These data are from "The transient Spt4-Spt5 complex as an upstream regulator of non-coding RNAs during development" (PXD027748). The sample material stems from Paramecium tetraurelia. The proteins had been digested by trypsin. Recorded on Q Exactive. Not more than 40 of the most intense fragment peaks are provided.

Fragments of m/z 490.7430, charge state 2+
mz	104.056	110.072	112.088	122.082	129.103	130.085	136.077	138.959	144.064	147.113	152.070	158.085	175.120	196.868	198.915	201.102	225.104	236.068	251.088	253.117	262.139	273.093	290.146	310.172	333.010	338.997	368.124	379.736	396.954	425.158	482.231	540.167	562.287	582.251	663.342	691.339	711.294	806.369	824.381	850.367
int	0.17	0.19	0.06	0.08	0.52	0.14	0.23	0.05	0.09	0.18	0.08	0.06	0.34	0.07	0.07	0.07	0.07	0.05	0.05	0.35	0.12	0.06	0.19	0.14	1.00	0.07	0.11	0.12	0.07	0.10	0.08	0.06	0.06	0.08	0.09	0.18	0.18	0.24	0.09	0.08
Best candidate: LREYEDR (confidence 99%)
Formula: C41H65N13O15 | Calculated monoisotopic mass: 979.4723 Da | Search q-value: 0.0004 | From protein: Uncharacterized protein (GSPATT00014527001, A0D964) | Position in protein: 163-169 | Species: Paramecium tetraurelia | Neutral mass: 979.471 Da | Order not shown by the fragments: L1-R2, Y4-E5
Annotated peaks:
ion	m/z
y_1 +R	175.120
y_2 +D	290.146
y_4 +YE	582.251
y_5 +E	711.294
b_5	691.339
b_6 +D	806.369
y_6-NH3	850.367
a_5	663.342
parent-NH3++	482.231
Imm-R-NH3	112.088
Imm-Y	136.077